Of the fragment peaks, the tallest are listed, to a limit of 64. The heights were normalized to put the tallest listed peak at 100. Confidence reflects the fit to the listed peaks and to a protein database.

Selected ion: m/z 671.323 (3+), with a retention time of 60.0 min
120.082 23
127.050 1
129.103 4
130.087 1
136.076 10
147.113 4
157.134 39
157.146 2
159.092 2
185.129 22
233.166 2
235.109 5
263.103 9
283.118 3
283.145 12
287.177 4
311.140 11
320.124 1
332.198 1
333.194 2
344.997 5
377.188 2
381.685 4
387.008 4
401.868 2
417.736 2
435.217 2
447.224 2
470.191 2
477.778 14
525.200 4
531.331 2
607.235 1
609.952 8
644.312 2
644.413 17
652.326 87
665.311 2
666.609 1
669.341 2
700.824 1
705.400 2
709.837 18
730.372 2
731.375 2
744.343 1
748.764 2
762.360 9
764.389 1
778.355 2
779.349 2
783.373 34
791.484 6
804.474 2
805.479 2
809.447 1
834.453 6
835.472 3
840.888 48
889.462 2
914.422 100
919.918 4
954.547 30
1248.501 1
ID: ALFDFDPQEDGELGFRR, fairly confident, 90%
Modifications: none; Chemical formula: C90H130N24O29; Calculated mass: 2010.9436 Da; Taxon: Homo sapiens; Measured neutral mass: 2010.947 Da; Order taken from the database: A1-L2, P7-D10, G11-R17
Explained peaks: 120.082 = imm F | 157.134 = a2 | 185.129 = b2 | 235.109 = internal-FD-CO | 263.103 = internal-FD | 332.198 = b3 | 417.736 = y7 2+ | 447.224 = b4 | 470.191 = internal-DPQE | 525.200 = internal-FDFD | 609.952 = y15 3+ | 652.326 = y11 2+ | 709.837 = y12 2+ | 783.373 = y13 2+ | 834.453 = y7 | 840.888 = y14 2+ | 914.422 = y15 2+

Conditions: Derived from Homo sapiens. Fragmentation type: HCD.